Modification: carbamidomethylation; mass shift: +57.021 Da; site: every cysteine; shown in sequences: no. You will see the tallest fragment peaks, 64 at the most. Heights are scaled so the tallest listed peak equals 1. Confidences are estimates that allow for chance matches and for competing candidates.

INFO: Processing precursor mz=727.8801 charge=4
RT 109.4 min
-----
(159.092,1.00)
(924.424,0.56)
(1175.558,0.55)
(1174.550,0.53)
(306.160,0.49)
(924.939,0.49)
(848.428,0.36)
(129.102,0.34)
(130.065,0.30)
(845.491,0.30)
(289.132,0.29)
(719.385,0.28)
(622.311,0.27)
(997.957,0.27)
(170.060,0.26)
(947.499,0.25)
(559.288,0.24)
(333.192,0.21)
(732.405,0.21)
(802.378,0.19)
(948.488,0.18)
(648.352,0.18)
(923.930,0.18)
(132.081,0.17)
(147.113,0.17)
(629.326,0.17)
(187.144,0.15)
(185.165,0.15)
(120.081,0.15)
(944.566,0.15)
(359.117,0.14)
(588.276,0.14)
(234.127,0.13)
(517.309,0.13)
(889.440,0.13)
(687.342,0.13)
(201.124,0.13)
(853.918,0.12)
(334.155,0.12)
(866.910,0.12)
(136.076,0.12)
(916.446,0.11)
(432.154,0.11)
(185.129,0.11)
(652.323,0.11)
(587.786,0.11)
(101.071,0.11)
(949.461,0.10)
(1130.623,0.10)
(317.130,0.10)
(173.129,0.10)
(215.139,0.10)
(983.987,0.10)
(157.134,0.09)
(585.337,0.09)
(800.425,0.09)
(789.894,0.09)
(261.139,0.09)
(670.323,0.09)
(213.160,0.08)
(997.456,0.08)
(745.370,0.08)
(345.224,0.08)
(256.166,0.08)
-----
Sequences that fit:
1. AAQVLKEDEHLSAADQAAIVEAMTAGIR (prob. 90%)
Modified residues: none
Calculated monoisotopic mass: 2907.4760 Da
Mass error: +5.2 ppm
Intensity explained: 14%
Annotated peaks:
imm. Q: 101.071
y3: 345.224
y5: 517.309
y6: 648.352
y7: 719.385
b15^2: 789.894
y8: 848.428
b16^2: 853.918
b17^2: 889.440
b18-NH3^2: 916.446
y9: 947.499
Probably mixed in: WFDENWKPQFDQPEWK, charge 3, m/z 727.33; its peaks: y1 147.113, y2 333.192, b2 334.155, y4 559.288, y5 687.342, y6 802.378, y9 1174.550

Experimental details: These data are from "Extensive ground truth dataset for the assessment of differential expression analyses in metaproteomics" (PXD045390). Cleavage enzyme: trypsin. Instrument = Orbitrap Exploris 480; fragmentation = HCD.